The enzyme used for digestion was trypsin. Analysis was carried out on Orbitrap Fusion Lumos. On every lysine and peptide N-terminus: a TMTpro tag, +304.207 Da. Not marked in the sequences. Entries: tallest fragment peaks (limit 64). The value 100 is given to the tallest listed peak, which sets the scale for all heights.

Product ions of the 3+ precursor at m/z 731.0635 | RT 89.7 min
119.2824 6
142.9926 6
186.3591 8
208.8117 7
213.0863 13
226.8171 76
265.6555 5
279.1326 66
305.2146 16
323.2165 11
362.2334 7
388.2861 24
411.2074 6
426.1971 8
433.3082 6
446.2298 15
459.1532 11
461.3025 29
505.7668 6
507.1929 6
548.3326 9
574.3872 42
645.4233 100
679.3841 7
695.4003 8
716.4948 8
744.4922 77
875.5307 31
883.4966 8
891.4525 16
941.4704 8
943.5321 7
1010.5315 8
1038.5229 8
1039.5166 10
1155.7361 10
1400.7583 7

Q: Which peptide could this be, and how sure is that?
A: GVLAVMPDMDKFPY
Confidence: very high, 99%
Other contenders: none

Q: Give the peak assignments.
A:
279.1326,y2
426.1971,y3
362.2334,b1
461.3025,b2
574.3872,b3
645.4233,b4
744.4922,b5
875.5307,b6
883.4966,b11++
433.3082,a2
716.4948,a5
213.0863,PD internal
459.1532,PDMD internal
548.3326,DK internal
695.4003,DKF internal
891.4525,PDMDK internal
1038.5229,PDMDKF internal
305.2146,cleaved tag

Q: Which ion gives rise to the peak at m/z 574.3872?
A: mz=574.3872; ion=b3; description=the first 3 residues (GVL), charge 1+